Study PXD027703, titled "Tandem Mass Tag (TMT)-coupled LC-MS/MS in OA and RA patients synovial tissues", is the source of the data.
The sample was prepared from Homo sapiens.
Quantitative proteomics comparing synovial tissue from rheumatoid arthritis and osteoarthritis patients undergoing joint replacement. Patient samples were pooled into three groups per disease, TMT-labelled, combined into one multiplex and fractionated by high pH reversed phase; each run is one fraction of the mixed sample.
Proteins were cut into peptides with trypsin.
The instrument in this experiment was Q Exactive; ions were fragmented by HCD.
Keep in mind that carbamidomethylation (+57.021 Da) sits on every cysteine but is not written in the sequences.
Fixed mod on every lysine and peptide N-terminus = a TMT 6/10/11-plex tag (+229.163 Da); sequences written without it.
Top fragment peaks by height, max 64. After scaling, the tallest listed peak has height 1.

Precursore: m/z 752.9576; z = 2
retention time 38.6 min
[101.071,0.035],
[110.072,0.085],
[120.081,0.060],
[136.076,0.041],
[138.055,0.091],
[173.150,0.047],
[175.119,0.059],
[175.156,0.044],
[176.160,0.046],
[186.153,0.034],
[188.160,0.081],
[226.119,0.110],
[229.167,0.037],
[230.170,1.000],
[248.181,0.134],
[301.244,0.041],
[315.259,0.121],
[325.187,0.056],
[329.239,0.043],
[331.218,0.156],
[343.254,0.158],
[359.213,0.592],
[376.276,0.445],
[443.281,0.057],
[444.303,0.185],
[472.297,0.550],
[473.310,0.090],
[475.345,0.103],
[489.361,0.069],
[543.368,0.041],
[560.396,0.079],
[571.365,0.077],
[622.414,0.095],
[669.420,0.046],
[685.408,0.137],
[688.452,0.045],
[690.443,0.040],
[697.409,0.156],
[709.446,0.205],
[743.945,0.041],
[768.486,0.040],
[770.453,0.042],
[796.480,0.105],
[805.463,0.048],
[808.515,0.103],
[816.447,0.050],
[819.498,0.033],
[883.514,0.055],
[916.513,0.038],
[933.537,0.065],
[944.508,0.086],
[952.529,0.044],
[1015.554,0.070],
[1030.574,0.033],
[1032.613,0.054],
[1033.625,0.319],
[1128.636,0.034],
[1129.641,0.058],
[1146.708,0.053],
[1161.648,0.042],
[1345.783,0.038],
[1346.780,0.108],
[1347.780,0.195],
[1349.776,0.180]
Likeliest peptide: ELPQVSFVK [90%]
Modified residues: only the fixed ones; Mass error: -4.0 ppm; Matched intensity: 61%; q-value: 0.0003; Protein's organism: Homo sapiens; Residues whose order the peaks leave open: P3-Q4
Explained peaks: 230.170 -> intact tag, 359.213 -> b1, 472.297 -> b2, 376.276 -> y1, 1033.625 -> y7, 709.446 -> y4, 444.303 -> a2, 697.409 -> b4, 331.218 -> a1, 226.119 -> int. PQ, 796.480 -> b5, 808.515 -> y5, 475.345 -> y2, 622.414 -> y3, 120.081 -> immonium F, 1129.641 -> b8, 325.187 -> int. PQV, 883.514 -> b6, 1146.708 -> y8, 768.486 -> a5, 101.071 -> immonium Q, 1030.574 -> b7
Likely interfering peptide: LEVNMQALK (2+), giving 489.361 -> y2, 560.396 -> y3, 571.365 -> b3, 685.408 -> b4, 688.452 -> y4, 816.447 -> b5, 819.498 -> y5, 933.537 -> y6, 944.508 -> b6, 1032.613 -> y7, 1128.636 -> b8, 1161.648 -> y8